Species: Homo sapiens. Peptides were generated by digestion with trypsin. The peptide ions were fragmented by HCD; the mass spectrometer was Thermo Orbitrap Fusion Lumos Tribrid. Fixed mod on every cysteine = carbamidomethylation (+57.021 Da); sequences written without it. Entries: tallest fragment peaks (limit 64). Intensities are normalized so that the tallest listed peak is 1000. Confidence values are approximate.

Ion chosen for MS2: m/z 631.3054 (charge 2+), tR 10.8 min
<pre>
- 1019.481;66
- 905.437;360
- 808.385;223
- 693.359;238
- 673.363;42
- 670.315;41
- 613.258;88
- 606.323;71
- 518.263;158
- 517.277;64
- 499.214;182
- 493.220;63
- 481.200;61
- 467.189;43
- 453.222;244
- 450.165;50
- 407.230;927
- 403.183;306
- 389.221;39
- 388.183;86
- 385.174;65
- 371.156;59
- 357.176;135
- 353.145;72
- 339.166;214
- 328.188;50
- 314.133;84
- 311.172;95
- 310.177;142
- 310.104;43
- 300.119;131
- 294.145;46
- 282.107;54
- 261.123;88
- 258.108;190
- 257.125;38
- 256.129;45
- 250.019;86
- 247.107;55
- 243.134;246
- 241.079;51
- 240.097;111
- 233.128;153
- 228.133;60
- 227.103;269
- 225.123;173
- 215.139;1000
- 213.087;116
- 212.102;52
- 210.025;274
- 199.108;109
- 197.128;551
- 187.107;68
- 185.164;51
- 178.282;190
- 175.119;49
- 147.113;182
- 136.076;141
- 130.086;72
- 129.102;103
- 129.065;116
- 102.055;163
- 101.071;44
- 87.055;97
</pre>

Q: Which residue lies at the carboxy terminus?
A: Lysine [K].

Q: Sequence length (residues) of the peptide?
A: It contains 11 residues.

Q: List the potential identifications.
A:
1. EINPDSAQPYK (confidence 99%)

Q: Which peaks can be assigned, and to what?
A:
87.055 → N immonium
101.071 → Q immonium
102.055 → a1
129.102 → y1-H2O
130.086 → y1-NH3
136.076 → Y immonium
147.113 → y1
212.102 → internal NP
213.087 → internal PD
215.139 → a2
225.123 → b2-H2O
228.133 → internal IN
233.128 → internal PY-CO
243.134 → b2
261.123 → internal PY
282.107 → internal PDS-H2O
300.119 → internal PDS
310.177 → y2
339.166 → b3-H2O
357.176 → b3
371.156 → internal PDSA
389.221 → y3-H2O
407.230 → y3
453.222 → y8²⁺
499.214 → internal PDSAQ
517.277 → y4-H2O
518.263 → y4-NH3
606.323 → y5
693.359 → y6
808.385 → y7
905.437 → y8
1019.481 → y9